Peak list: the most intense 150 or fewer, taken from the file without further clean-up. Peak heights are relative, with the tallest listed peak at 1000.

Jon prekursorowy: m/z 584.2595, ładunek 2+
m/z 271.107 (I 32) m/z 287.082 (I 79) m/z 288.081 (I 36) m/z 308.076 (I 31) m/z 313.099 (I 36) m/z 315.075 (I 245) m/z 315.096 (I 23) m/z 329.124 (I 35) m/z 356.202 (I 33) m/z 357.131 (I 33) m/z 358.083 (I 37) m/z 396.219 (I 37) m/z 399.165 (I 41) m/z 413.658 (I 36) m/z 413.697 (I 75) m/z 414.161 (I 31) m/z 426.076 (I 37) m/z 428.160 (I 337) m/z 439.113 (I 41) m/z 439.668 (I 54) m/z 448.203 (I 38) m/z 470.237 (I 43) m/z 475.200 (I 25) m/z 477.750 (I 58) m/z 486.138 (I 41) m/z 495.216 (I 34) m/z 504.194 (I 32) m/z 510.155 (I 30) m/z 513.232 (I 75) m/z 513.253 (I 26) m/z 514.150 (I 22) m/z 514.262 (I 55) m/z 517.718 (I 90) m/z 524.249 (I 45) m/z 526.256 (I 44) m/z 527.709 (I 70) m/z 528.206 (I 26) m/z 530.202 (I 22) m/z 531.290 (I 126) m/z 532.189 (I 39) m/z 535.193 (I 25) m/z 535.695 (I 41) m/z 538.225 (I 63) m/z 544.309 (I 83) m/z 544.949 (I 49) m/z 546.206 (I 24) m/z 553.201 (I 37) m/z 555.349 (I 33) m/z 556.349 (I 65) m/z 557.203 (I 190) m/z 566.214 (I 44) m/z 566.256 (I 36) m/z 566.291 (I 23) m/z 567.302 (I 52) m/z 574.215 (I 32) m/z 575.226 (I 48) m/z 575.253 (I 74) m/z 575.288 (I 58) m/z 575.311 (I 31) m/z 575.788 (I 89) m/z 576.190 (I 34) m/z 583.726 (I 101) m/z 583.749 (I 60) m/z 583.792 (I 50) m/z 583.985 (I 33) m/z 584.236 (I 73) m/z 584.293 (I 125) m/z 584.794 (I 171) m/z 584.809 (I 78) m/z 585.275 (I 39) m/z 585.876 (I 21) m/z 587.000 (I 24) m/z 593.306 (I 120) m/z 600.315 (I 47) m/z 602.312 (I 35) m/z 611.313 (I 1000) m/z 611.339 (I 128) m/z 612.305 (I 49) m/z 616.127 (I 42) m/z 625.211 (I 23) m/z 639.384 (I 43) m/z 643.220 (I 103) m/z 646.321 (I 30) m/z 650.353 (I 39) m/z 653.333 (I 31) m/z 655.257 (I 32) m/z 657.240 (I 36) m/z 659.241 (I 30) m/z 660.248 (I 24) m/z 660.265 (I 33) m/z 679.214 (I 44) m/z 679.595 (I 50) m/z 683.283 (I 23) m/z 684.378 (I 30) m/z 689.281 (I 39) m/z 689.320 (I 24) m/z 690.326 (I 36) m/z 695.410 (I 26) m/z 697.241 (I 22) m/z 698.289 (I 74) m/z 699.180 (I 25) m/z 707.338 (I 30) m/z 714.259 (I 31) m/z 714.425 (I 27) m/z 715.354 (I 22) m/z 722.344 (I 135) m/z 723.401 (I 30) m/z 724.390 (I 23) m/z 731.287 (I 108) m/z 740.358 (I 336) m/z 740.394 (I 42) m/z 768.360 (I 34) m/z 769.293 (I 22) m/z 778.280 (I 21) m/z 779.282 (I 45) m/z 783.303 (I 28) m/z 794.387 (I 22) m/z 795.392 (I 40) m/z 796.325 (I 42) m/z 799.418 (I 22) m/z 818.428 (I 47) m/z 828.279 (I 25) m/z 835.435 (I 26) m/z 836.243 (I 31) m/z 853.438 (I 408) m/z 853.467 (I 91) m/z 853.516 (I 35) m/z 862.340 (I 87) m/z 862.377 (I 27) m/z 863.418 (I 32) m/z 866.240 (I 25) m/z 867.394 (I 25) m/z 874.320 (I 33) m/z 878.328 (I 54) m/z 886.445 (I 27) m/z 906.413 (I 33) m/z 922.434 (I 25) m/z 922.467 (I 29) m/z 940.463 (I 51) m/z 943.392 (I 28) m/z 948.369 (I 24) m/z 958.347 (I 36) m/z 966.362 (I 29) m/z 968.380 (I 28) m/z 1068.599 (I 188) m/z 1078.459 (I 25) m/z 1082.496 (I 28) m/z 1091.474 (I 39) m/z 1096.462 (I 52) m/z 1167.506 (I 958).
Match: AY(ph)LEPEHTK, secure, 99%
PTMs: phosphorylation on Y2
Molecular formula: C49H75N12O19P
Theoretical neutral mass: 1166.5009 Da
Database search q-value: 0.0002
Protein match: MOB kinase activator 2 (MOB2, Q70IA6)
Species: Homo sapiens
Labelled peaks: 611.313 y5; 1167.506 precursor; 853.438 y7; 428.160 b3; 740.358 y6; 315.075 b2; 557.203 b4; 722.344 y6-18; 593.306 y5-18; 287.082 a2; 575.253 precursor-18^2; 514.262 y4; 1096.462 y8; 783.303 b6; 835.435 y7-18; 1078.459 y8-18

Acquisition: The sample originates from Homo sapiens. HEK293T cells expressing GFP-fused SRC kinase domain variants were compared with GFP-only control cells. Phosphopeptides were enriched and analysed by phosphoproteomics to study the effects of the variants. The protease used was trypsin.